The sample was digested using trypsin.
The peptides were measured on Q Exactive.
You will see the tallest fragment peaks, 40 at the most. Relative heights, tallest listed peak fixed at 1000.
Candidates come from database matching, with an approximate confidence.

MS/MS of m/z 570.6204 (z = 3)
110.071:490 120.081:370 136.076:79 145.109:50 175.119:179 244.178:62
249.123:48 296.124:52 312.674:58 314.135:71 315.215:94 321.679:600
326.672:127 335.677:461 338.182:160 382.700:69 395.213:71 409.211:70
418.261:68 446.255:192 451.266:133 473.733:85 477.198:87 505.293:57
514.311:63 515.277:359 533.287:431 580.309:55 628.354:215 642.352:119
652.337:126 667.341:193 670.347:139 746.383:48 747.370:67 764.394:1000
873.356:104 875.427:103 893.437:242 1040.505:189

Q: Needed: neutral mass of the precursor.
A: 1708.839 Da [(m/z − 1.00728) × 3].

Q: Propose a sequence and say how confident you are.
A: [iTRAQ4plex]-VAMSHFEPSEYIR - 0.99

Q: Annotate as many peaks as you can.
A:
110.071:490[imm H] 120.081:370[imm F] 136.076:79[imm Y] 145.109:50[intact tag] 175.119:179[y1+] 244.178:62[b1+]
249.123:48[unassigned] 296.124:52[EPS-H2O internal] 312.674:58[unassigned] 314.135:71[EPS internal] 315.215:94[b2+] 321.679:600[unassigned]
326.672:127[b5-H2O++] 335.677:461[b5++] 338.182:160[unassigned] 382.700:69[y6++] 395.213:71[unassigned] 409.211:70[b6++]
418.261:68[a3+] 446.255:192[b3+] 451.266:133[y3+] 473.733:85[b7++] 477.198:87[PSEY internal] 505.293:57[a4+]
514.311:63[unassigned] 515.277:359[b4-H2O+] 533.287:431[b4+] 580.309:55[y4+] 628.354:215[unassigned] 642.352:119[a5+]
652.337:126[b5-H2O+] 667.341:193[y5+] 670.347:139[b5+] 746.383:48[y6-H2O+] 747.370:67[y6-NH3+] 764.394:1000[y6+]
873.356:104[unassigned] 875.427:103[y7-H2O+] 893.437:242[y7+] 1040.505:189[y8+]

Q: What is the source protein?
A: Aconitate hydratase, mitochondrial (Aco2, Q99KI0), residues 32 to 44.